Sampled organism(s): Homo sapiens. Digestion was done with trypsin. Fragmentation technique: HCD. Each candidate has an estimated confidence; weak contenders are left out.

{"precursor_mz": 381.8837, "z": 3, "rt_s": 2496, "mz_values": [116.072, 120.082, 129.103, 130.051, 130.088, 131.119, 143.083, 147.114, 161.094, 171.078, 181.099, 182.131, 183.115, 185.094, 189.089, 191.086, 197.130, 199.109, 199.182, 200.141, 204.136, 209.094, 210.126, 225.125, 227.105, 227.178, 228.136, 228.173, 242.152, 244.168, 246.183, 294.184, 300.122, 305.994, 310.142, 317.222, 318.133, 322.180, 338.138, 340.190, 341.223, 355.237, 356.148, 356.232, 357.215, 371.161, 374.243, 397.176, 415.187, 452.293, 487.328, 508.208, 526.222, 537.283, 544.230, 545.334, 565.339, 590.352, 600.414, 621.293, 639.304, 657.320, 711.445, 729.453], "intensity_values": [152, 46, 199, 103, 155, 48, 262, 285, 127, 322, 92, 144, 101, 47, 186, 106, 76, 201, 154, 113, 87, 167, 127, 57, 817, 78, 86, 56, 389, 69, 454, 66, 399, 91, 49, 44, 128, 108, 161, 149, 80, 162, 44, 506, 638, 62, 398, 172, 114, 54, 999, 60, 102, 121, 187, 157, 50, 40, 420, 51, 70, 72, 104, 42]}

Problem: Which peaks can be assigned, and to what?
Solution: 147.114 is y1 +K; 246.183 is y2 +V; 374.243 is y3 +Q; 487.328 is y4 +I; 244.168 is y4(2+); 600.414 is y5 +L; 729.453 is y6 +E; 189.089 is b2 +ST; 318.133 is b3 +E; 415.187 is b4 +P; 544.230 is b5 +E; 657.320 is b6 +L; 129.103 is y1-18; 130.088 is y1-17; 228.173 is y2-18; 356.232 is y3-18; 357.215 is y3-17; 711.445 is y6-18; 171.078 is b2-18; 300.122 is b3-18; 397.176 is b4-18; 526.222 is b5-18; 639.304 is b6-18; 161.094 is a2; 199.109 is int. EP-28; 199.182 is int. LI-28; 200.141 is int. QV-28; 209.094 is int. EP-18; 227.105 is int. EP; 227.178 is int. LI; 228.136 is int. QV; 242.152 is int. IQ; 322.180 is int. PEL-18; 338.138 is int. EPE-18; 340.190 is int. PEL; 341.223 is int. IQV; 355.237 is int. LIQ; 356.148 is int. EPE

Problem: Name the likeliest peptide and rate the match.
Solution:
- STEPELIQVK: secure

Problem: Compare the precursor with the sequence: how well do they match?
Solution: Theoretical m/z = 381.8800, thus error = +9.6 ppm.

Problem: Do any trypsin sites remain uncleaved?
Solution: No.